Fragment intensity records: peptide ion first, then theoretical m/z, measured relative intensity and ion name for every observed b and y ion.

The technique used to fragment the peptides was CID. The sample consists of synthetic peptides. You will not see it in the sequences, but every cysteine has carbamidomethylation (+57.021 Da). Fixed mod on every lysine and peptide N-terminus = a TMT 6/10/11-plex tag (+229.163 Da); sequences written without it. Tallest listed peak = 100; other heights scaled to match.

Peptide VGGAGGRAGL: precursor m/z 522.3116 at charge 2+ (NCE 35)
```text
189.12 -- 6 "y2"
260.16 -- 3 "y3"
301.17 -- 26 "y7(2+)"
329.24 -- 31 "b1"
358.20 -- 2 "y9(2+)"
386.26 -- 10 "b2"
392.73 -- 61 "b7(2+)"
416.26 -- 5 "y4"
428.25 -- 6 "b8(2+)"
443.28 -- 14 "b3"
456.76 -- 14 "b9(2+)"
473.28 -- 4 "y5"
514.32 -- 20 "b4"
530.30 -- 7 "y6"
571.34 -- 19 "b5"
601.34 -- 9 "y7"
628.36 -- 17 "b6"
658.36 -- 15 "y8"
715.38 -- 100 "y9"
```

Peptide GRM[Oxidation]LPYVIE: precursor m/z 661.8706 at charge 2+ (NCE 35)
```text
261.14 -- 10 "y2"
482.27 -- 30 "b6(2+)"
518.78 -- 10 "y8(2+)"
531.80 -- 100 "b7(2+)"
588.34 -- 70 "b8(2+)"
620.33 -- 20 "y5"
1062.60 -- 20 "b7"
```

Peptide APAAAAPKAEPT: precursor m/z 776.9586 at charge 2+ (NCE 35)
```text
301.21 -- 26 "b1"
398.26 -- 1 "b2"
469.30 -- 5 "b3"
540.33 -- 8 "b4"
568.86 -- 7 "b8(2+)"
604.38 -- 19 "b9(2+)"
611.37 -- 14 "b5"
626.86 -- 11 "y11(2+)"
668.90 -- 100 "b10(2+)"
682.41 -- 21 "b6"
717.43 -- 24 "b11(2+)"
871.51 -- 35 "y6"
942.55 -- 13 "y7"
1013.58 -- 10 "y8"
1084.62 -- 6 "y9"
1155.66 -- 2 "y10"
1207.76 -- 1 "b9"
1252.71 -- 48 "y11"
1336.80 -- 2 "b10"
```

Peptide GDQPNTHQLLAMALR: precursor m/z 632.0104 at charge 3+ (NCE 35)
```text
288.20 -- 3 "y2"
359.24 -- 5 "y3"
394.25 -- 1 "y7(2+)"
402.22 -- 51 "b2"
458.28 -- 5 "y8(2+)"
490.28 -- 31 "y4"
526.81 -- 15 "y9(2+)"
530.28 -- 20 "b3"
554.27 -- 36 "b8(2+)"
561.32 -- 31 "y5"
577.33 -- 7 "y10(2+)"
610.81 -- 100 "b9(2+)"
667.36 -- 26 "b10(2+)"
674.40 -- 33 "y6"
682.88 -- 5 "y12(2+)"
702.88 -- 25 "b11(2+)"
741.37 -- 11 "b5"
746.91 -- 9 "y13(2+)"
768.40 -- 10 "b12(2+)"
787.49 -- 38 "y7"
803.91 -- 8 "b13(2+)"
804.42 -- 14 "y14(2+)"
842.42 -- 19 "b6"
860.46 -- 13 "b14(2+)"
915.54 -- 32 "y8"
979.48 -- 4 "b7"
1052.60 -- 4 "y9"
1107.54 -- 5 "b8"
1153.65 -- 1 "y10"
```

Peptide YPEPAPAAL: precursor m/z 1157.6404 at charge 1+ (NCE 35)
```text
371.23 -- 18 "y4"
393.23 -- 29 "b1"
442.27 -- 1 "y5"
490.29 -- 5 "b2"
539.32 -- 40 "y6"
619.33 -- 83 "b3"
668.36 -- 1 "y7"
716.38 -- 8 "b4"
765.41 -- 86 "y8"
787.42 -- 100 "b5"
884.47 -- 2 "b6"
955.51 -- 34 "b7"
1026.55 -- 71 "b8"
```

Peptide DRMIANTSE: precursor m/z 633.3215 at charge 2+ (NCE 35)
```text
235.09 -- 8 "y2"
336.14 -- 3 "y3"
345.20 -- 47 "b1"
373.22 -- 11 "b4(2+)"
408.73 -- 9 "b5(2+)"
450.18 -- 3 "y4"
461.23 -- 2 "y8(2+)"
465.76 -- 62 "b6(2+)"
501.30 -- 17 "b2"
516.28 -- 65 "b7(2+)"
521.22 -- 6 "y5"
559.79 -- 100 "b8(2+)"
745.42 -- 17 "b4"
765.34 -- 3 "y7"
816.46 -- 24 "b5"
921.45 -- 48 "y8"
930.50 -- 21 "b6"
1031.55 -- 11 "b7"
1118.58 -- 5 "b8"
```

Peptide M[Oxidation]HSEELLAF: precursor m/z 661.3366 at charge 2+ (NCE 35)
```text
365.67 -- 1 "b4(2+)"
430.19 -- 16 "b5(2+)"
473.24 -- 11 "y8(2+)"
486.74 -- 92 "b6(2+)"
514.26 -- 1 "b2"
543.28 -- 100 "b7(2+)"
578.80 -- 100 "b8(2+)"
730.34 -- 1 "b4"
859.38 -- 3 "b5"
972.47 -- 7 "b6"
1085.55 -- 2 "b7"
```

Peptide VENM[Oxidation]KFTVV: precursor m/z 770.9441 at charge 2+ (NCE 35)
```text
329.24 -- 7 "b1"
458.28 -- 14 "b2"
485.29 -- 18 "y6(2+)"
538.81 -- 5 "b5(2+)"
572.32 -- 6 "b3"
612.35 -- 18 "b6(2+)"
662.87 -- 42 "b7(2+)"
712.40 -- 100 "b8(2+)"
719.36 -- 3 "b4"
822.53 -- 3 "y5"
969.56 -- 2 "y6"
1083.61 -- 8 "y7"
1212.65 -- 8 "y8"
```

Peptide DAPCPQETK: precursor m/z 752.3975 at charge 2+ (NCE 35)
```text
345.20 -- 39 "b1"
376.28 -- 19 "y1"
416.23 -- 34 "b2"
477.32 -- 17 "y2"
496.26 -- 4 "y6(2+)"
513.29 -- 6 "b3"
544.78 -- 6 "y7(2+)"
580.30 -- 7 "y8(2+)"
606.37 -- 17 "y3"
673.32 -- 32 "b4"
734.42 -- 100 "y4"
770.37 -- 3 "b5"
831.48 -- 49 "y5"
898.43 -- 8 "b6"
991.51 -- 7 "y6"
1027.47 -- 20 "b7"
1088.56 -- 57 "y7"
1128.52 -- 7 "b8"
1159.60 -- 27 "y8"
```

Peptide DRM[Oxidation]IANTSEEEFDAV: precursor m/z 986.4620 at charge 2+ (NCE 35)
```text
345.20 -- 5 "b1"
501.30 -- 1 "b2"
632.31 -- 3 "b9(2+)"
696.83 -- 9 "b10(2+)"
761.42 -- 11 "b4"
832.45 -- 2 "b5"
834.89 -- 9 "b12(2+)"
838.35 -- 1 "y7"
892.40 -- 100 "b13(2+)"
927.92 -- 31 "b14(2+)"
946.50 -- 5 "b6"
1047.55 -- 1 "b7"
1263.62 -- 2 "b9"
1392.66 -- 1 "b10"
1521.71 -- 1 "b11"
1627.73 -- 3 "y14"
```

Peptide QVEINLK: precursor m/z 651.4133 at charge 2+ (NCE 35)
```text
376.28 -- 30 "y1"
423.27 -- 1 "y5(2+)"
472.80 -- 100 "y6(2+)"
489.36 -- 16 "y2"
586.34 -- 12 "b3"
603.40 -- 16 "y3"
699.42 -- 14 "b4"
716.49 -- 3 "y4"
813.47 -- 19 "b5"
926.55 -- 20 "b6"
944.60 -- 21 "y6"
```